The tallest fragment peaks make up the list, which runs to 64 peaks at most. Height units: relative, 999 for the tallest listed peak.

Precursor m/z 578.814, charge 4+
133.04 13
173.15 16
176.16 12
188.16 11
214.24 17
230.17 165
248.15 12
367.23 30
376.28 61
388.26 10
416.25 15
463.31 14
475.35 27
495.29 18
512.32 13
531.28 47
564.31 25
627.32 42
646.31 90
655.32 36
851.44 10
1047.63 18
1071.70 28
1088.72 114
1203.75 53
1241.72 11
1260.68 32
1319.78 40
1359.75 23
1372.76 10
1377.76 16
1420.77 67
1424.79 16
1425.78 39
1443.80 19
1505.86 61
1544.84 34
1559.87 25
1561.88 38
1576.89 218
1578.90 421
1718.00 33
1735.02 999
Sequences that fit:
  [+229.1629]-HQC[+57.0215]ITAMK[+229.1629]EYESK[+229.1629] 90%
Modifications: a TMT 6/10/11-plex tag on the N-terminus, carbamidomethylation on C3, a TMT 6/10/11-plex tag on K8 and a TMT 6/10/11-plex tag on K13
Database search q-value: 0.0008
From protein: Nuclear pore complex protein Nup98-Nup96 (NUP98, P52948)
Precursor neutral mass: 2311.227 Da
Stretches of unproven order: K8-E11
Interpreted peaks:
  230.17 intact tag
  376.28 y1
  627.32 a3
  1425.78 y8-H2O
  655.32 b3
  1544.84 y9
  367.23 b1
  1443.80 y8
  495.29 b2
  463.31 y2
  133.04 imm(C(cam))
  248.15 b2^2
  1241.72 y6
  1372.76 y7
  851.44 b5-H2O

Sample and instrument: Sample organism: Homo sapiens. Experimental condition: strain: iPSC line with NKX2-1 GFP and SFTPC tdTomato reporters; material: iPSC-derived alveolar epithelial type 2 cells; genotype: doxycycline-inducible KRAS G12D in AAVS1; extract: whole proteome; tmt mix: doxycycline vs vehicle. The peptides come from proteins digested with trypsin. The instrument in this experiment was Q Exactive HF-X. Fragment peaks have been charge-reduced to 1+ wherever their charge could be determined.